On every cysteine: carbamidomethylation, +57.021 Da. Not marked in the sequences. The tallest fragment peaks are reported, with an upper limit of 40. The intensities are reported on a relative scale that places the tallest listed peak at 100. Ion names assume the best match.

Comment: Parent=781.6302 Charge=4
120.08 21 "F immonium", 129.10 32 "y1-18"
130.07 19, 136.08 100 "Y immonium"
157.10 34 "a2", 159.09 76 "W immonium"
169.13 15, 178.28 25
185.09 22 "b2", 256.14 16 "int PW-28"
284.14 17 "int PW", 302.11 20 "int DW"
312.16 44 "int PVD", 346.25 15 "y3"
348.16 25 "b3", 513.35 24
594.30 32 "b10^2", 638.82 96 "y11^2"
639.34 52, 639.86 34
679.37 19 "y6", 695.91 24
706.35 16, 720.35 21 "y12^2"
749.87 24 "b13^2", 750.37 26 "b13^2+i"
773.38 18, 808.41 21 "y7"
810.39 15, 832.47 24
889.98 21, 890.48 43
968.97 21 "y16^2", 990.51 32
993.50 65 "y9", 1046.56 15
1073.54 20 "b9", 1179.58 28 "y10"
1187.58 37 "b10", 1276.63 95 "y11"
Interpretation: SPYLLQHAYNPVDWYPWGQEAFDKAK (90%)
Molecular formula: C149H203N35O40
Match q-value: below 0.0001
Protein: Spermatogenesis-associated protein 20 (Spata20, Q80YT5)
Measured neutral mass: 3122.492 Da
Residues whose order the peaks leave open: S1-P2, L4-Y9, P11-D13, G18-Q19, A21-D23, K24-K26

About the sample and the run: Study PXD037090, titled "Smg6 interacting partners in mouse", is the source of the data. The sample was prepared from Mus musculus. The sample: material: chromatoid body from testis; genotype: control (Smg6 floxed, Ngn3-Cre negative); extract: DDX4 immunoprecipitation (chromatoid body isolation). Peptides were produced with trypsin as the protease. These are HCD spectra acquired on LTQ Orbitrap Elite.